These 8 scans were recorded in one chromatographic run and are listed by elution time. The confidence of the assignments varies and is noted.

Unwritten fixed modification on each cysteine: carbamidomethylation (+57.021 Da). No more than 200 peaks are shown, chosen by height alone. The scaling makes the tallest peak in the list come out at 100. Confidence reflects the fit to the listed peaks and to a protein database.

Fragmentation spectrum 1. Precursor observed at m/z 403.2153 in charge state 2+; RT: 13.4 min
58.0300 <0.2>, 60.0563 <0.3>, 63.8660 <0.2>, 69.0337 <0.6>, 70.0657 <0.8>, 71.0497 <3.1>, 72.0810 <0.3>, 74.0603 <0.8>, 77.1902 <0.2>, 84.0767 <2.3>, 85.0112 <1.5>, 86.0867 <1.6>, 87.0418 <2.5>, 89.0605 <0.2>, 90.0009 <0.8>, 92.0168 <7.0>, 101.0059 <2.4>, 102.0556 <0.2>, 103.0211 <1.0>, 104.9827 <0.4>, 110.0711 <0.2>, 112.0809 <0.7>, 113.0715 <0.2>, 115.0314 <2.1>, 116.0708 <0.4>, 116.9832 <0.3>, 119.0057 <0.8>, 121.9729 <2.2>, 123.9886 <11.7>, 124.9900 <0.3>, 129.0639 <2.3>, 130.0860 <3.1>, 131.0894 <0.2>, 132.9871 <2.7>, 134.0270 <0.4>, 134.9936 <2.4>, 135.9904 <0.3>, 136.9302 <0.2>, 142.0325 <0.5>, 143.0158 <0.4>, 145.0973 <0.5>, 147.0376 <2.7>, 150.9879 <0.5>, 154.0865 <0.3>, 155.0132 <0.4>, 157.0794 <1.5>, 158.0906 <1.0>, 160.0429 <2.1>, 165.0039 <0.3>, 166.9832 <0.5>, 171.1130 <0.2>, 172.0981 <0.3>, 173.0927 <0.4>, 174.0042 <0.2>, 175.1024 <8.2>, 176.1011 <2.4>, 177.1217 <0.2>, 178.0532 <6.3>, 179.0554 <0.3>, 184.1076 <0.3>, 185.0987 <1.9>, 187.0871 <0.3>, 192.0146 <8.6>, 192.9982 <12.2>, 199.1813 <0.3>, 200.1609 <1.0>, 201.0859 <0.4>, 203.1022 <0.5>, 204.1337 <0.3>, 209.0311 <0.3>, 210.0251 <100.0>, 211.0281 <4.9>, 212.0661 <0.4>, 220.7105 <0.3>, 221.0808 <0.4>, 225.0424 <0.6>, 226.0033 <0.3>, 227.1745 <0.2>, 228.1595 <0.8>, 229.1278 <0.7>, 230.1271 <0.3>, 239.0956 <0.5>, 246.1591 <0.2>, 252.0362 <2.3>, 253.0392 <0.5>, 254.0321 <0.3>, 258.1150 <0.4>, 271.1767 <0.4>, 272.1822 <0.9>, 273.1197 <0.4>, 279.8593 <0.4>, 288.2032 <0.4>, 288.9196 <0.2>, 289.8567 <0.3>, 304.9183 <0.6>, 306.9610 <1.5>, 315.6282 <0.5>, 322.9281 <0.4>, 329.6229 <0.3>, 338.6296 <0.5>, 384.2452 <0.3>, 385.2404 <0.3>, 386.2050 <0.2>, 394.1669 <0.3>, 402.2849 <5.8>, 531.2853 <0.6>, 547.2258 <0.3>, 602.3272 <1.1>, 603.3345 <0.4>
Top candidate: QSGLLCK
Probability: 0.60
What each peak is: 130.0860 -> y1-NH3, 273.1197 -> b3, 131.0894 -> y1-NH3 iso1, 386.2050 -> b4

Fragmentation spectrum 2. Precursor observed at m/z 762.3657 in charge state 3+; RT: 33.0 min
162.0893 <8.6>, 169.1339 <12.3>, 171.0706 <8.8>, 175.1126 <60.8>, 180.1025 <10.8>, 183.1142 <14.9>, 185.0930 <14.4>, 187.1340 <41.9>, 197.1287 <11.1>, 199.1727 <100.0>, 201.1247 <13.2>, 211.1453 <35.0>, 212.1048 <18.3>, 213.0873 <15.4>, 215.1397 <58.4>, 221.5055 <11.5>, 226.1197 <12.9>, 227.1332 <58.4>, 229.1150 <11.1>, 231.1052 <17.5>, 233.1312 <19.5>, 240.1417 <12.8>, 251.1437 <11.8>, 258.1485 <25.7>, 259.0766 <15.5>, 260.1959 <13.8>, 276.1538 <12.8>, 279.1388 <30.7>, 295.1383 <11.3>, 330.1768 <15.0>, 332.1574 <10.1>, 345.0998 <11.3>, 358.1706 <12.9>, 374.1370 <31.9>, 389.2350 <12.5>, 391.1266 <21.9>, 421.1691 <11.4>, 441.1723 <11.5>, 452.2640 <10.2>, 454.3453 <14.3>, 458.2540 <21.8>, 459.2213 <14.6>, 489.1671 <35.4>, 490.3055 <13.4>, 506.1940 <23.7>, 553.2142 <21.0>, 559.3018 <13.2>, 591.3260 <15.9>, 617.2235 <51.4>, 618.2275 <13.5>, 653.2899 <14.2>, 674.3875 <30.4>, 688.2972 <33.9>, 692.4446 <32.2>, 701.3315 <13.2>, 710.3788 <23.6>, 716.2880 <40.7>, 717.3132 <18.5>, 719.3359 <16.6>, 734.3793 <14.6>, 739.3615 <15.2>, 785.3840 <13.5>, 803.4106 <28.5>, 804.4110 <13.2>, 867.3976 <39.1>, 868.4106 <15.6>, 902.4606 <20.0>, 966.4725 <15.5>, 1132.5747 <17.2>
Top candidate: LIPEM(+15.99)DQVFTEVEM(+15.99)TTLEK
Probability: 0.90
What each peak is: 867.3976 -> y7, 803.4106 -> y7-CH4SO, 258.1485 -> y2-H2O, 591.3260 -> y5, 966.4725 -> y8, 804.4110 -> y7-CH4SO iso1, 276.1538 -> y2, 389.2350 -> y3

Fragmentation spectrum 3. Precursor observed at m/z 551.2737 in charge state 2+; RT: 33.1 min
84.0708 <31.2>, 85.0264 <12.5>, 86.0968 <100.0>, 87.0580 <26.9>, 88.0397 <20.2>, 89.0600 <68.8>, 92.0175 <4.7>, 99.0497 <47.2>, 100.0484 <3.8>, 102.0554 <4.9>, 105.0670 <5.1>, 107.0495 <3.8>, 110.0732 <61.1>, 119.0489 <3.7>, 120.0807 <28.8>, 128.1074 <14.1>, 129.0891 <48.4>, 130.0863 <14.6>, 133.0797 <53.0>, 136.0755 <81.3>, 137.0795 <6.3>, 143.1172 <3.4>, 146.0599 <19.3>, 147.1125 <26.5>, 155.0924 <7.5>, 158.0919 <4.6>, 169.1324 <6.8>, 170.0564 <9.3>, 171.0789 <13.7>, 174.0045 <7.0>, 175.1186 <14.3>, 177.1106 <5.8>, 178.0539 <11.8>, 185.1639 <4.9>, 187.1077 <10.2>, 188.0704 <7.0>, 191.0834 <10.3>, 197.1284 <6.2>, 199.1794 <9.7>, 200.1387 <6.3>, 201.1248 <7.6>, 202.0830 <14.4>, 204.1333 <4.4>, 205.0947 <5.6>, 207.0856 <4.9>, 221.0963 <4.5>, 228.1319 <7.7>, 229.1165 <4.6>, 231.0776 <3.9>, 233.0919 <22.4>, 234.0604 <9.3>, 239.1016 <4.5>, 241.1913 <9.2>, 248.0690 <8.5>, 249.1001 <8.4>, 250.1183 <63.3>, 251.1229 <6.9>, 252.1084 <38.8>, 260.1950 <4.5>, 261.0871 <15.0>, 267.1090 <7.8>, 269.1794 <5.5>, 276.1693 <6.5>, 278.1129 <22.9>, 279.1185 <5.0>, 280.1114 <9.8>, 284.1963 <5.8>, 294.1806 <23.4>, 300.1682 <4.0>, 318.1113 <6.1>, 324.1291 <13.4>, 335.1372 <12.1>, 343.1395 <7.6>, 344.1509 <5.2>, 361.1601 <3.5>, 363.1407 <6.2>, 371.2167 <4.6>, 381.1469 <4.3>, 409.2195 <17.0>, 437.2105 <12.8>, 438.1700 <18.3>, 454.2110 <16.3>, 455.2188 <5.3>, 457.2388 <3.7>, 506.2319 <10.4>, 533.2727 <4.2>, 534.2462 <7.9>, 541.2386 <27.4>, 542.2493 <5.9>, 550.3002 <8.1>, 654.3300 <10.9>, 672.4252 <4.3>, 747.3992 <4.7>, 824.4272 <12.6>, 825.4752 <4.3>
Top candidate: NYGLLSCFK
Probability: 0.99
What each peak is: 86.0968 -> immonium L/I, 136.0755 -> immonium Y, 250.1183 -> a2, 120.0807 -> immonium F, 541.2386 -> y4, 147.1125 -> y1, 294.1806 -> y2, 278.1129 -> b2, 454.2110 -> y3, 261.0871 -> b2-NH3, 130.0863 -> y1-NH3, 824.4272 -> y7, 335.1372 -> b3, 654.3300 -> y5, 251.1229 -> a2 iso1, 276.1693 -> y2-H2O, 137.0795 -> immonium Y iso1, 318.1113 -> b3-NH3, 284.1963 -> internal GLL, 455.2188 -> y3 iso1, 279.1185 -> b2 iso1

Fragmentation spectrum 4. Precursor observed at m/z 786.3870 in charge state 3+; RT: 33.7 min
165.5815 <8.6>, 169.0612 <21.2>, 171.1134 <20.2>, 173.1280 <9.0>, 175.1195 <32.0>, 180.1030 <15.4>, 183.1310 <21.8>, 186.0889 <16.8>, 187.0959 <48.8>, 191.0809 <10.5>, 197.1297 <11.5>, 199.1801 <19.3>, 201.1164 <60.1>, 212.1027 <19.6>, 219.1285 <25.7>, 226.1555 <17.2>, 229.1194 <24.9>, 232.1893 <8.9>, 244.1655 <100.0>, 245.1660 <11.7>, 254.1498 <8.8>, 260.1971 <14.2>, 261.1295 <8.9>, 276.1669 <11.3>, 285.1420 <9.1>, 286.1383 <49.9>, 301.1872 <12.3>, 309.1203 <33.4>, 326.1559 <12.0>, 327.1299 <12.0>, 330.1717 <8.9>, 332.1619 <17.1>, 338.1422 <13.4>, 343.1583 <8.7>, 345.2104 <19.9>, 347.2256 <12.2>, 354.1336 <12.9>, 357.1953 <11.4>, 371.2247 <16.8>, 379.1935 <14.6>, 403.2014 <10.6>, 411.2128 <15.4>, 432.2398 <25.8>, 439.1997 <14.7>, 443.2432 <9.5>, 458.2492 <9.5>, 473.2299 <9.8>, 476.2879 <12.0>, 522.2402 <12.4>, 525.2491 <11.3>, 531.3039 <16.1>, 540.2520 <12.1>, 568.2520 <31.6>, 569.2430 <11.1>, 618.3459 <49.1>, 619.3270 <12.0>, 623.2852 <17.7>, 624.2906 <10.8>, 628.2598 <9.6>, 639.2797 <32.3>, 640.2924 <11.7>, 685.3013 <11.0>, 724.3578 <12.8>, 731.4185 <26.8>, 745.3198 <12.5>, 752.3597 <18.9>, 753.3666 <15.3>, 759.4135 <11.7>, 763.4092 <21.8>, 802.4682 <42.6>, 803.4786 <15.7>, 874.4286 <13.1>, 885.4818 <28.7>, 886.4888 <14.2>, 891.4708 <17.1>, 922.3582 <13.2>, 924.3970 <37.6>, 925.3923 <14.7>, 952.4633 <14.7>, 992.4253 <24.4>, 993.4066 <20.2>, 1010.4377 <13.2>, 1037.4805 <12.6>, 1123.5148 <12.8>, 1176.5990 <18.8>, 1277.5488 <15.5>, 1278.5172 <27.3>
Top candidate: EGANPGFHEAIGDIM(+15.99)ALSVSTPK
Probability: 0.90
What each peak is: 244.1655 -> y2, 286.1383 -> internal IGD, 618.3459 -> y6, 802.4682 -> y8, 639.2797 -> b13-H2O++, 568.2520 -> internal PGFHE, 1278.5172 -> b13-NH3, 731.4185 -> y7, 432.2398 -> y4, 992.4253 -> b10-H2O, 169.0612 -> b2-H2O, 993.4066 -> b10-NH3, 345.2104 -> y3, 226.1555 -> y2-H2O, 332.1619 -> internal IM(+15.99)A, 531.3039 -> y5, 803.4786 -> y8 iso1, 1277.5488 -> b13-H2O, 922.3582 -> b9-NH3, 1010.4377 -> b10, 354.1336 -> b4-H2O, 1123.5148 -> b11, 245.1660 -> y2 iso1

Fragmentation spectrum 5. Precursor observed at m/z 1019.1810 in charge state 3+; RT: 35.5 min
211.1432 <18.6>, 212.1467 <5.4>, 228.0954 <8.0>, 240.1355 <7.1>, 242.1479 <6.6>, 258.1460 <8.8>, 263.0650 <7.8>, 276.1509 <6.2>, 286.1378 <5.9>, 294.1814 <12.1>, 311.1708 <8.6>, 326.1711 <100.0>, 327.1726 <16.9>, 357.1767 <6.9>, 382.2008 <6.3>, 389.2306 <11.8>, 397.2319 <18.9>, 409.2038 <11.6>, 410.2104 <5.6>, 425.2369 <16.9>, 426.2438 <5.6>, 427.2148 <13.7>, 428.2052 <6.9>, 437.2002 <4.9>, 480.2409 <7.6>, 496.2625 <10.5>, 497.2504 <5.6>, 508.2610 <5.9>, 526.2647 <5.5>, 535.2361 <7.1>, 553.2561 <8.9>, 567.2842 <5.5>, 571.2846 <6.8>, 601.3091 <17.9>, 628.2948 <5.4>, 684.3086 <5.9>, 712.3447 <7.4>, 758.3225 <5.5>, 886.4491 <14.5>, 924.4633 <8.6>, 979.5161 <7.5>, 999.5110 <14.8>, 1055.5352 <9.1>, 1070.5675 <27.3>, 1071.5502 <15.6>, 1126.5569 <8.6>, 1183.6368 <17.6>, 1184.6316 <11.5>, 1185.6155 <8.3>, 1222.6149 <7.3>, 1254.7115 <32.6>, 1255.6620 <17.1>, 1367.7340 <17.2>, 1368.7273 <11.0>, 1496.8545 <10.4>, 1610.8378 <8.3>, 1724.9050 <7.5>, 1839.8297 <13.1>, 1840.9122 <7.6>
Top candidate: GSTPLDVAAASVM(+15.99)DNNELALALREPDLEK
Probability: 0.90
What each peak is: 1070.5675 -> y9, 601.3091 -> y5, 886.4491 -> y7, 427.2148 -> internal TPLD, 389.2306 -> y3, 553.2561 -> b6-H2O, 1610.8378 -> y14, 228.0954 -> b3-H2O, 1724.9050 -> y15, 712.3447 -> y6-H2O, 428.2052 -> internal NELA, 242.1479 -> internal VAA, 276.1509 -> y2, 286.1378 -> internal STP

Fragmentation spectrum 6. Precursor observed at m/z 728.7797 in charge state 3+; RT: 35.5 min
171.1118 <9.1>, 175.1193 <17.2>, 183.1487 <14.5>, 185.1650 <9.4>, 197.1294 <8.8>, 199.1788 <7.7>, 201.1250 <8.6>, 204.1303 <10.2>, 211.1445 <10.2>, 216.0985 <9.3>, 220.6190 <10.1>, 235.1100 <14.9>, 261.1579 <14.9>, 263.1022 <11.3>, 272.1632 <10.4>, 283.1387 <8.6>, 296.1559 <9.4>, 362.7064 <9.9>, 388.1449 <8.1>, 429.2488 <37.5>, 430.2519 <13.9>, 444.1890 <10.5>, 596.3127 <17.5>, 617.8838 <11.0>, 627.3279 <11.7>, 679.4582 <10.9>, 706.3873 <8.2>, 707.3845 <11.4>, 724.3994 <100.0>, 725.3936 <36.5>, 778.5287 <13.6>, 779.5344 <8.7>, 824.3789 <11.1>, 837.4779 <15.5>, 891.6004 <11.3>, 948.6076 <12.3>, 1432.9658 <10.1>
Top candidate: AKRPLLVLGSQALLPPTPANK
Probability: 0.90
What each peak is: 724.3994 -> y7, 429.2488 -> y4, 837.4779 -> y8, 261.1579 -> y2, 183.1487 -> internal PL-CO, 430.2519 -> y4 iso1, 778.5287 -> b7, 707.3845 -> y7-NH3, 891.6004 -> b8, 617.8838 -> b12++, 679.4582 -> b6, 211.1445 -> internal PL, 362.7064 -> y7++, 216.0985 -> internal SQ, 171.1118 -> internal LG, 779.5344 -> b7 iso1, 283.1387 -> internal PAN, 706.3873 -> y7-H2O

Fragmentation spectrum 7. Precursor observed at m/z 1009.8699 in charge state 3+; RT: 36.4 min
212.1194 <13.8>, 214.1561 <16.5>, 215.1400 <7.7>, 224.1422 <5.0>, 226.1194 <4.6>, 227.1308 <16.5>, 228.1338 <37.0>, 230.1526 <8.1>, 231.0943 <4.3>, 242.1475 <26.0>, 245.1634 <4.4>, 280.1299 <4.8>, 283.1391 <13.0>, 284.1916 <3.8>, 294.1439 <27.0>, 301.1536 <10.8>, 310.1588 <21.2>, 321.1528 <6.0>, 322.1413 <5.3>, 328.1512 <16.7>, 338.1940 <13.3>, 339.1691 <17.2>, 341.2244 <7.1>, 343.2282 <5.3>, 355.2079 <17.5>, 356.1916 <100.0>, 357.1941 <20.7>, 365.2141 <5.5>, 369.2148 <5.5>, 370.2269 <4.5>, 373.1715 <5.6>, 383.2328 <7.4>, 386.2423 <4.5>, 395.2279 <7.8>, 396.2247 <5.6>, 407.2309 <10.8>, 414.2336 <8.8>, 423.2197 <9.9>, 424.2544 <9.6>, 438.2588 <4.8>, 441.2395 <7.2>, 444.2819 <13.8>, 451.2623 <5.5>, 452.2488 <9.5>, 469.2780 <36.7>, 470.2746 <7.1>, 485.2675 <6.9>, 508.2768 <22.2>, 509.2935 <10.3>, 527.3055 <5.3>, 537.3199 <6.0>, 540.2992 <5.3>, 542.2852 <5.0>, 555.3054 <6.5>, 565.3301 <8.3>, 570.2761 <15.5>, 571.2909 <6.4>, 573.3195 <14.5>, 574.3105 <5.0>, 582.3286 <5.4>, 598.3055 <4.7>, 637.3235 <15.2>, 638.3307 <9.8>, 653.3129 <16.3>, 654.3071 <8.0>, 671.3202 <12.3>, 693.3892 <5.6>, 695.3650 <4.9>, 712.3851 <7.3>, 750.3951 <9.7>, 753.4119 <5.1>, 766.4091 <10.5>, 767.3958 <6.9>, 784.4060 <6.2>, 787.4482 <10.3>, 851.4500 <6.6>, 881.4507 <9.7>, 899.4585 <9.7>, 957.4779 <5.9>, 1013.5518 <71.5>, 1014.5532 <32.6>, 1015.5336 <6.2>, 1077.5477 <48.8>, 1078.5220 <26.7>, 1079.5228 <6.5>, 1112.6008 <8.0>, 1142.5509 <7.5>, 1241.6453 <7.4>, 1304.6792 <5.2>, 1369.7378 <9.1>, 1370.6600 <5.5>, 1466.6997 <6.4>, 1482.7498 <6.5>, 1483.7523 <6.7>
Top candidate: NLQLLGATAIEDKLQDQVPETIETLM(+15.99)K
Probability: 0.90
What each peak is: 356.1916 -> b3, 1013.5518 -> y9-CH4SO, 1077.5477 -> y9, 228.1338 -> b2, 469.2780 -> b4, 1014.5532 -> y9-CH4SO iso1, 294.1439 -> y2, 242.1475 -> internal LGA, 508.2768 -> y4, 310.1588 -> y5-H2O++, 357.1941 -> b3 iso1, 339.1691 -> b3-NH3, 328.1512 -> internal PET, 570.2761 -> internal PETIE, 637.3235 -> y5, 573.3195 -> y5-CH4SO, 444.2819 -> y4-CH4SO, 671.3202 -> internal PETIET, 407.2309 -> y3, 787.4482 -> y7-CH4SO, 638.3307 -> y5 iso1, 750.3951 -> y6, 452.2488 -> b4-NH3, 565.3301 -> b5-NH3, 485.2675 -> internal DKLQ, 1483.7523 -> y13-CH4SO, 851.4500 -> y7, 1015.5336 -> b19-H2O++, 373.1715 -> internal EDK, 693.3892 -> b7-NH3, 451.2623 -> b4-H2O, 1304.6792 -> y11

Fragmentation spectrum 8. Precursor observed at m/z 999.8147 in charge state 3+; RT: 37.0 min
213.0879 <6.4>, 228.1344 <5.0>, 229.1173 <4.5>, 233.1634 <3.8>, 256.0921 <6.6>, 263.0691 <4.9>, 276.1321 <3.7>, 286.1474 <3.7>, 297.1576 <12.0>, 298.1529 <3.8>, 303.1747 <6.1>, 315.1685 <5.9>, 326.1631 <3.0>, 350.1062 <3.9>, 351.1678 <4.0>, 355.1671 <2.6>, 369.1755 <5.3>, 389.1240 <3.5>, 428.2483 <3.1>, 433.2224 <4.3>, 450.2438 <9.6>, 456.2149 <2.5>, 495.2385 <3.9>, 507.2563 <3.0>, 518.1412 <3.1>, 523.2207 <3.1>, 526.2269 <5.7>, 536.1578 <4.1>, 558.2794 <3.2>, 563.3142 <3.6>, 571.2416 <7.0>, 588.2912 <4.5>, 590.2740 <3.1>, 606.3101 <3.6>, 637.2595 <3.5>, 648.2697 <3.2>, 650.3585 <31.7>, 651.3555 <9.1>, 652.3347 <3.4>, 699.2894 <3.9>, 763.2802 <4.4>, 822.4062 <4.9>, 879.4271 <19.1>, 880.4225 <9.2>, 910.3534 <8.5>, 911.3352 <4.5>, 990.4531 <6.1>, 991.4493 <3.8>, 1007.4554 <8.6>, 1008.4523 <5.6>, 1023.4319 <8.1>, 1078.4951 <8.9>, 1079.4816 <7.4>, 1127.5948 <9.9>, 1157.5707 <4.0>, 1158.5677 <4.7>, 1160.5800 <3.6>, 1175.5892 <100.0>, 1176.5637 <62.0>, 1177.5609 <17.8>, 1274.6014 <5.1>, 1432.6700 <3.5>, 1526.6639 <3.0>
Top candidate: DASDM(+15.99)VQFINSILDGTVPAQGGDSIFQR
Probability: 0.90
What each peak is: 1175.5892 -> y11, 650.3585 -> y5, 879.4271 -> y8, 450.2438 -> y3, 880.4225 -> y8 iso1, 910.3534 -> b8, 1023.4319 -> b9, 256.0921 -> b3-H2O, 990.4531 -> y9-NH3, 303.1747 -> y2, 228.1344 -> internal VQ, 822.4062 -> y7, 263.0691 -> internal DM(+15.99), 1158.5677 -> y11-H2O iso1, 229.1173 -> internal LD, 588.2912 -> y11++, 763.2802 -> b7, 433.2224 -> y3-NH3, 536.1578 -> b5, 1157.5707 -> y11-H2O, 495.2385 -> y9-H2O++, 699.2894 -> b7-CH4SO, 991.4493 -> y9-NH3 iso1, 286.1474 -> y2-NH3, 276.1321 -> internal QF, 1432.6700 -> b13-H2O, 389.1240 -> b4, 428.2483 -> internal INSI

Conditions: The specimen is from Mus musculus. Sample conditions: strain: C57BL/6J; material: brain extracellular vesicles. Digest: trypsin. The spectra were recorded on Q Exactive HF.